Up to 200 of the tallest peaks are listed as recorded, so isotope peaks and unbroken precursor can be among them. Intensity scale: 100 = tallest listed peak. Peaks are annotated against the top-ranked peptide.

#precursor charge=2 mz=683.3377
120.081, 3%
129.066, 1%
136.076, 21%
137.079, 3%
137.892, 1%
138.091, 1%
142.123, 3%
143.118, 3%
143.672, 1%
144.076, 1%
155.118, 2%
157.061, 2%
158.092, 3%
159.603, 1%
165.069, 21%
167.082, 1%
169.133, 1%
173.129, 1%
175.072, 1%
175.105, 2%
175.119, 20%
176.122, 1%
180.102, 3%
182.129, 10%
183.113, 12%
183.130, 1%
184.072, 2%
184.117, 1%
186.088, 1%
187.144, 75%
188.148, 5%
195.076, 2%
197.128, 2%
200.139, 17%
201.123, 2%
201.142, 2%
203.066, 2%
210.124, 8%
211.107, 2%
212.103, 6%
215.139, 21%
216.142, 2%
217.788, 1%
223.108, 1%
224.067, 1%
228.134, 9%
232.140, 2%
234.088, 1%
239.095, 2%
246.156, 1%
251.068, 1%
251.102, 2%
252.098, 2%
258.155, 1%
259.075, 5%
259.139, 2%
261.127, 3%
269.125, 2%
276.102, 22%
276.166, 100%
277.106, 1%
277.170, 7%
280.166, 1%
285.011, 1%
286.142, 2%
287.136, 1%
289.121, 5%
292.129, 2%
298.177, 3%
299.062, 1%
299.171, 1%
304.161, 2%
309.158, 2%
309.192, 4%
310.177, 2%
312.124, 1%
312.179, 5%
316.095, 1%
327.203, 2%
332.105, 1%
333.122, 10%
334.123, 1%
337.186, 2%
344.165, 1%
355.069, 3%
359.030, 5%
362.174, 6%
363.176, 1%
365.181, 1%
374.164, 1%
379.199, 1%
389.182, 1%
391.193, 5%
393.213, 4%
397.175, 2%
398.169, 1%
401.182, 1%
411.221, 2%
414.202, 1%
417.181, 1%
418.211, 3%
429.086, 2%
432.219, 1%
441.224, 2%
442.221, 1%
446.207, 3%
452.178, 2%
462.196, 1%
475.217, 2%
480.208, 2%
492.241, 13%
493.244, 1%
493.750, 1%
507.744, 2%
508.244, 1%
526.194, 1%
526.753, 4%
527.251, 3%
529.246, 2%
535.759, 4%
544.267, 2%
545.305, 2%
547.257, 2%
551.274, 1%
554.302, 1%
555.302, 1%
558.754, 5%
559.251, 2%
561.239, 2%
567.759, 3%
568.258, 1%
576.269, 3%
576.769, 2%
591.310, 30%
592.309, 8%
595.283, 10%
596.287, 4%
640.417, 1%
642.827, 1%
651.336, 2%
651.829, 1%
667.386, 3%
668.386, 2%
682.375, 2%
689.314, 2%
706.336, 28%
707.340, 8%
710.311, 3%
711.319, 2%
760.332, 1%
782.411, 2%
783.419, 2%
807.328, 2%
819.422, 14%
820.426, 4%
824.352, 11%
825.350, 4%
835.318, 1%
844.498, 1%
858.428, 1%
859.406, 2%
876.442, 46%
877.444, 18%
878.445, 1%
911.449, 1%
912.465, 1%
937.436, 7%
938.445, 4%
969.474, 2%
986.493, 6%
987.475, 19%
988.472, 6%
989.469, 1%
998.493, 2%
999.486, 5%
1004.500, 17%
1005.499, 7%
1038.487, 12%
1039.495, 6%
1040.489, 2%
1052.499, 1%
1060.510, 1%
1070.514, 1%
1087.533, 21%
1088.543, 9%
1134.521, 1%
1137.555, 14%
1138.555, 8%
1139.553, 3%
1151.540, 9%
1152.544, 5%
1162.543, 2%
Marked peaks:
* 175.12 = y1
* 276.17 = y2
* 391.19 = y3
* 492.24 = y4
* 591.31 = y5
* 706.34 = y6
* 819.42 = y7
* 876.44 = y8
* 1004.50 = y9
* 1151.54 = y10
* 576.27 = y10 2+
* 215.14 = b2
* 362.17 = b3
* 547.26 = b5
* 158.09 = y1-NH3
* 258.16 = y2-H2O
* 259.14 = y2-NH3
* 374.16 = y3-NH3
* 475.22 = y4-NH3
* 689.31 = y6-NH3
* 858.43 = y8-H2O
* 986.49 = y9-H2O
* 987.48 = y9-NH3
* 1087.53 = y10-CH4SO
* 567.76 = y10-NH3 2+
* 197.13 = b2-H2O
* 298.18 = b3-CH4SO
* 344.17 = b3-H2O
* 529.25 = b5-H2O
* 187.14 = a2
* 651.34 = precursor-CH4SO 2+
* 173.13 = int VT-CO
* 183.11 = int VT-H2O
* 186.09 = int QG
* 201.12 = int VT
* 261.13 = int IM(+15.99)
* 276.10 = int M(+15.99)Q
* 286.14 = int GLD
* 299.17 = int QGL
* 333.12 = int M(+15.99)QG
* 414.20 = int QGLD
* 446.21 = int IM(+15.99)QG
* 176.12 = y1 isotope
* 184.12 = int VT-H2O isotope
* 188.15 = a2 isotope
* 216.14 = b2 isotope
* 277.11 = int M(+15.99)Q isotope
* 277.17 = y2 isotope
* 334.12 = int M(+15.99)QG isotope
* 363.18 = b3 isotope
* 493.24 = y4 isotope
* 568.26 = y10-NH3 2+ isotope
* 576.77 = y10 2+ isotope
* 592.31 = y5 isotope
* 707.34 = y6 isotope
* 820.43 = y7 isotope
* 877.44 = y8 isotope
* 878.45 = y8 2nd isotope
* 988.47 = y9-NH3 isotope
* 989.47 = y9-NH3 2nd isotope
* 1005.50 = y9 isotope
* 1088.54 = y10-CH4SO isotope
* 1152.54 = y10 isotope
Putative peptide: TIM(+15.99)QGLDVTDTR
Probability correct: 0.99
Formula: C55H96N16O22S
Mass error: +0.2 ppm
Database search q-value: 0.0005
Protein match: pyruvate, water dikinase (PTSG_07828, F2UGG1)
Stretches of unproven order: T1-I2

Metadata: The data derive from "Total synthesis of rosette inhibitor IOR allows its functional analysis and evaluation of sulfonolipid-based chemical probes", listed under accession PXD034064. For digestion, trypsin was used.